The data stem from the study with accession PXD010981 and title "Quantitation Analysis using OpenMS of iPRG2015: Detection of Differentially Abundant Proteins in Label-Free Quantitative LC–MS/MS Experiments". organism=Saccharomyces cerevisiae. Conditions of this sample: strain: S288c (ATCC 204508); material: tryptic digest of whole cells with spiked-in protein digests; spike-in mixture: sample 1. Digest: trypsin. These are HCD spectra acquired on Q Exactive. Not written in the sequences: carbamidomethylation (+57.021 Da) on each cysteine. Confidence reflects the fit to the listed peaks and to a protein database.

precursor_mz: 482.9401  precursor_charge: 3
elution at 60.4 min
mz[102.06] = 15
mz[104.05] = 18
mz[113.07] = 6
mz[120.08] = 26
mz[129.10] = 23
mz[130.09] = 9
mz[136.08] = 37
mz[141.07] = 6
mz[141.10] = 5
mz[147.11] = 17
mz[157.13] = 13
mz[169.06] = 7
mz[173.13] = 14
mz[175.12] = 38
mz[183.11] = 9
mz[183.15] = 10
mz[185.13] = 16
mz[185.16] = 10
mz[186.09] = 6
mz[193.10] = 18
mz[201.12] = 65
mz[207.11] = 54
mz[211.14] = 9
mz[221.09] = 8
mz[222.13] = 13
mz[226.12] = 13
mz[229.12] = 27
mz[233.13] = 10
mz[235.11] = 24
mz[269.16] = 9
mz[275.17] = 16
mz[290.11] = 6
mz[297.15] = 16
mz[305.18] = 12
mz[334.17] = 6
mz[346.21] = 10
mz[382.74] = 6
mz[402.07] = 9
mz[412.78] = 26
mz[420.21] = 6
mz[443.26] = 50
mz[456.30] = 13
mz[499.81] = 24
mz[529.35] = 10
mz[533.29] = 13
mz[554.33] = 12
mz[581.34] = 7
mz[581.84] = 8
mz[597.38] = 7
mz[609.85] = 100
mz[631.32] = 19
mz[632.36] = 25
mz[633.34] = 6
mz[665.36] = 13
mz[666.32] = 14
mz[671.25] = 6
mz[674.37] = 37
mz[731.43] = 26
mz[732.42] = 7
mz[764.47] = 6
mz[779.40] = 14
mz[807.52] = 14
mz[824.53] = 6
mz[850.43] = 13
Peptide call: VEGYSSPIVALRR
Estimated confidence: 99%
PTMs: none | Theoretical neutral mass: 1445.7991 Da | Mass error: -0.4 ppm | Intensity explained: 39% | Backbone bonds with an ion: 7 of 12 | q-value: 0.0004 | Taxon: Saccharomyces cerevisiae
Annotation: imm(E) (102.06) | imm(Y) (136.08) | y1 (175.12) | a2 (201.12) | b2 (229.12) | y7(2+) (412.78) | y8(2+) (456.30) | y9(2+) (499.81) | y10(2+) (581.34) | y10(2+)+i (581.84) | y5-17 (597.38) | y11(2+) (609.85) | y12-18(2+) (665.36) | y12(2+) (674.37) | y7-17 (807.52)